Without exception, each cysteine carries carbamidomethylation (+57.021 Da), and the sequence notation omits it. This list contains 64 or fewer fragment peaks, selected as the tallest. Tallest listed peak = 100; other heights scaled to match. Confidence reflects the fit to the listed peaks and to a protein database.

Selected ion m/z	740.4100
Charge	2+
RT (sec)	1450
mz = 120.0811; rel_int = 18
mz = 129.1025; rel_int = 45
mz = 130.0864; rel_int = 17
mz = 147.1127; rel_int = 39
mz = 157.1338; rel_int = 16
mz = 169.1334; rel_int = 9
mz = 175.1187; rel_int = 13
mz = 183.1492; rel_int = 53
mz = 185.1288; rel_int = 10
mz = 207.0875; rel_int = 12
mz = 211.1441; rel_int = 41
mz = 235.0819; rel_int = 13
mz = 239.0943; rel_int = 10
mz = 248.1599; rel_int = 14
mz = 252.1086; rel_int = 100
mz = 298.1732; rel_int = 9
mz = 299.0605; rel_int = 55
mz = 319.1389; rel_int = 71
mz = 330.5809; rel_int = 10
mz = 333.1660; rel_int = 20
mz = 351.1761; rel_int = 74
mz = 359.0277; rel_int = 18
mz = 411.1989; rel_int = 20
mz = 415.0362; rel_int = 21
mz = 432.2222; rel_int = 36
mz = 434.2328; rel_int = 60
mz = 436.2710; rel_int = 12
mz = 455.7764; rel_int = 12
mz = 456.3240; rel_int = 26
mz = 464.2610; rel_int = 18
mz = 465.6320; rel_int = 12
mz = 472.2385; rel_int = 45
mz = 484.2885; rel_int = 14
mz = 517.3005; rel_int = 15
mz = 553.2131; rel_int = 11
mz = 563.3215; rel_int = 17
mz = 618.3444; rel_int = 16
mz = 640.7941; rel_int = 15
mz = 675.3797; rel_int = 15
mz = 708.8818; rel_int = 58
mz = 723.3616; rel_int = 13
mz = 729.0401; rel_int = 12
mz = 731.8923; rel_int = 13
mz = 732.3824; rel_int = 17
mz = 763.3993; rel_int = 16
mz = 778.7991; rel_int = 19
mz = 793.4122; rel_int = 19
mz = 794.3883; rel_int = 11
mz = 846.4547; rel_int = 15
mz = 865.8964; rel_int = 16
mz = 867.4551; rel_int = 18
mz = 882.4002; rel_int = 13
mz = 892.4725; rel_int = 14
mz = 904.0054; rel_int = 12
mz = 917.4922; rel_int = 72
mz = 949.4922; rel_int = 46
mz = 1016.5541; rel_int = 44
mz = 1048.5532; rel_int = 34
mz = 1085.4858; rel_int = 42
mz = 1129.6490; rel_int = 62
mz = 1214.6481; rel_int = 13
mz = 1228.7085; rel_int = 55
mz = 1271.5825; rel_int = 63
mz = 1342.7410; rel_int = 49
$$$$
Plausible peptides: {"HNVLVAEVTQ(+0.98)QLK": "65%", "HNVLVAEVTQQ(+0.98)LK": "35%"}
The doubt is over which residue is modified.
Species: Homo sapiens
Observed mass: 1478.805 Da
Labelled peaks, taking the likeliest candidate: 129.1025 [y_1-H2O], 130.0864 [y_1-NH3], 147.1127 [y_1], 235.0819 [b_2-NH3], 252.1086 [b_2], 333.1660 [b_3-H2O], 351.1761 [b_3], 464.2610 [b_4], 472.2385 [int. TQ(+0.98)QL], 517.3005 [y_4], 563.3215 [b_5], 618.3444 [y_5], 731.8923 [prec-NH3^2+], 763.3993 [b_7], 846.4547 [y_7], 917.4922 [y_8], 1016.5541 [y_9], 1129.6490 [y_10], 1228.7085 [y_11], 1342.7410 [y_12]

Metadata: The biological material was derived from Homo sapiens. Experimental condition: run type: fraction series; strain: HEK293; material: cells; fraction: 16. Fragmentation used: HCD.